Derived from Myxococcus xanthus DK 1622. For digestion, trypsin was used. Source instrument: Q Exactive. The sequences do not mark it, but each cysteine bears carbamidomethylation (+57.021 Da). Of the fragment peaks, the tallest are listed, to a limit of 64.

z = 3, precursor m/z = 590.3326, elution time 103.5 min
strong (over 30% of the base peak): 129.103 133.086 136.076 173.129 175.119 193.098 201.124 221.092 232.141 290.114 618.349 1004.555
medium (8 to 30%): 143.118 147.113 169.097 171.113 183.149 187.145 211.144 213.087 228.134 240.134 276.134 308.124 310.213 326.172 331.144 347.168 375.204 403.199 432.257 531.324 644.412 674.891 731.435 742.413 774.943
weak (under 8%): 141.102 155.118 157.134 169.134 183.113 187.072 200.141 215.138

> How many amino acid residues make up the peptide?
Number of residues: 15.

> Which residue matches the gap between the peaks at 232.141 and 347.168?
Observed difference: 115.027. Matching residue: asparagine (N) with deamidation. Residue mass: 115.027.

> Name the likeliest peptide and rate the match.
GYSIIPLVLYFRN(deam)GR (99%)

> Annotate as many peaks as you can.
175.119 is y1, 232.141 is y2, 347.168 is y3, 618.349 is y10 2+, 674.891 is y11 2+, 731.435 is y12 2+, 774.943 is y13 2+, 221.092 is b2, 308.124 is b3, 290.114 is b3-H2O, 403.199 is b4-H2O, 193.098 is a2, 173.129 is SI-CO internal, 183.113 is SI-H2O internal, 183.149 is IP-CO internal, 201.124 is SI internal, 211.144 is IP internal, 310.213 is PLV internal, 136.076 is imm(Y)

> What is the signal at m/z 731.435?
For m/z 731.435, the assignment is y12 2+: the last 12 residues (IIPLVLYFRNGR), charge 2+.

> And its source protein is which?
SsrA-binding protein (smpB, Q1DAN7), residues 112 to 126.

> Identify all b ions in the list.
b2 and b3.

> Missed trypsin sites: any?
The peptide has 1, after R12.